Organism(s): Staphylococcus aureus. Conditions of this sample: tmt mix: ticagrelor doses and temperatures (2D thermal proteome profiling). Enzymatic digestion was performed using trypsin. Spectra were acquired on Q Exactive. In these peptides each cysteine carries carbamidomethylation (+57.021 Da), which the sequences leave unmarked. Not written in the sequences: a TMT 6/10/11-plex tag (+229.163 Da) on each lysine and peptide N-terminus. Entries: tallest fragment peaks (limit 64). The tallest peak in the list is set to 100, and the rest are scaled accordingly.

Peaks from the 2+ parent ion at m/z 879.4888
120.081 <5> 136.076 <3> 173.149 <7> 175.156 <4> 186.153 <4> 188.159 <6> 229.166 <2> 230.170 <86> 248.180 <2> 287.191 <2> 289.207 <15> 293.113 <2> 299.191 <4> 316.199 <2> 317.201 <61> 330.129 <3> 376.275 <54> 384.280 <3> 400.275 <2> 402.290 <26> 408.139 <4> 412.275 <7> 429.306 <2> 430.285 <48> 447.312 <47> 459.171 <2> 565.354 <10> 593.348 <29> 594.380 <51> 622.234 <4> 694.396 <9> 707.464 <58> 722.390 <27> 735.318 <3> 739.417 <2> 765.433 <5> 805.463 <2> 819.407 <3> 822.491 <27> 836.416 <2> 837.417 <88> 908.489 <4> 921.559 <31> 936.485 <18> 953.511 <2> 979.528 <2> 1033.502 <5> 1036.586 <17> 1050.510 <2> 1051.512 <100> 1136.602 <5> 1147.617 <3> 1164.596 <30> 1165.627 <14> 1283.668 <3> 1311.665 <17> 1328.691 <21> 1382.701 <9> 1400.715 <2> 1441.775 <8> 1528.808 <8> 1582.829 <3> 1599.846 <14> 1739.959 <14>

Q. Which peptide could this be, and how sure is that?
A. SIYEDVDIFAK
Conf.: secure

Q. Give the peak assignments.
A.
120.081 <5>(imm(F)) 136.076 <3>(imm(Y)) 173.149 <7>(unknown) 175.156 <4>(unknown) 186.153 <4>(unknown) 188.159 <6>(unknown) 229.166 <2>(unknown) 230.170 <86>(tag ion) 248.180 <2>(unknown) 287.191 <2>(unknown) 289.207 <15>(a(1)) 293.113 <2>(internal YE) 299.191 <4>(unknown) 316.199 <2>(unknown) 317.201 <61>(b(1)) 330.129 <3>(internal DVD) 376.275 <54>(y(1)) 384.280 <3>(unknown) 400.275 <2>(unknown) 402.290 <26>(a(2)) 408.139 <4>(internal YED) 412.275 <7>(b(2)-H2O) 429.306 <2>(unknown) 430.285 <48>(b(2)) 447.312 <47>(y(2)) 459.171 <2>(internal EDVD) 565.354 <10>(a(3)) 593.348 <29>(b(3)) 594.380 <51>(y(3)) 622.234 <4>(unknown) 694.396 <9>(a(4)) 707.464 <58>(y(4)) 722.390 <27>(b(4)) 735.318 <3>(unknown) 739.417 <2>(unknown) 765.433 <5>(unknown) 805.463 <2>(y(5)-NH3) 819.407 <3>(b(5)-H2O) 822.491 <27>(y(5)) 836.416 <2>(unknown) 837.417 <88>(b(5)) 908.489 <4>(a(6)) 921.559 <31>(y(6)) 936.485 <18>(b(6)) 953.511 <2>(unknown) 979.528 <2>(unknown) 1033.502 <5>(b(7)-H2O) 1036.586 <17>(y(7)) 1050.510 <2>(unknown) 1051.512 <100>(b(7)) 1136.602 <5>(a(8)) 1147.617 <3>(y(8)-H2O) 1164.596 <30>(b(8)) 1165.627 <14>(y(8)) 1283.668 <3>(a(9)) 1311.665 <17>(b(9)) 1328.691 <21>(y(9)) 1382.701 <9>(b(10)) 1400.715 <2>(unknown) 1441.775 <8>(y(10)) 1528.808 <8>(unknown) 1582.829 <3>(unknown) 1599.846 <14>(unknown) 1739.959 <14>(unknown)

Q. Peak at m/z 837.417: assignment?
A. Peak at m/z 837.417, assigned b(5): the first 5 residues (SIYED), charge 1+.

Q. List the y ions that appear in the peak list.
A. y1, y2, y3, y4, y5, y6, y7, y8, y9 and y10.

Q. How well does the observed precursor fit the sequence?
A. Calculation gives m/z 879.4899, hence an error of -1.3 ppm.

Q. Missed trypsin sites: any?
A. It has none.